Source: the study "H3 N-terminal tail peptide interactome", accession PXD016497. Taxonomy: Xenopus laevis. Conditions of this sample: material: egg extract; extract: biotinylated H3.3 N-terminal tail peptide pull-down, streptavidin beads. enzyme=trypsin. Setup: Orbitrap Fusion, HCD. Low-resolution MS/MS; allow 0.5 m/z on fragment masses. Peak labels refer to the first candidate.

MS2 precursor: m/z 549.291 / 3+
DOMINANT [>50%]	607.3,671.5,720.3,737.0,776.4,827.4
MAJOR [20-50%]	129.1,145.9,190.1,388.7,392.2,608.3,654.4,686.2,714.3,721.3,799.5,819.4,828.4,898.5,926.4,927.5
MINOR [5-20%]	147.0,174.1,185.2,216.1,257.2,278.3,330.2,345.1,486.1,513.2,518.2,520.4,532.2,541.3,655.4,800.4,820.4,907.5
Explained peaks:
147.0 y1
392.2 y3
607.3 y5
720.3 y6
819.4 y7
671.5 y12(2+)
737.0 y13(2+)
174.1 b1
518.2 b4
714.3 b6
827.4 b7
926.4 b8
520.4 b9(2+)
129.1 y1-H2O
145.9 a1
608.3 y5 M+1
721.3 y6 M+1
820.4 y7 M+1
828.4 b7 M+1
927.5 b8 M+1
Peptide call: (+42.01)-MMGRPVLVLSQNMK
Estimated confidence: 0.99
Mods: acetylation on the N-terminus; Molecular formula: C70H124N20O19S3; Intensity explained: 67%; Bonds covered: 9 of 13; Measured neutral mass: 1644.851 Da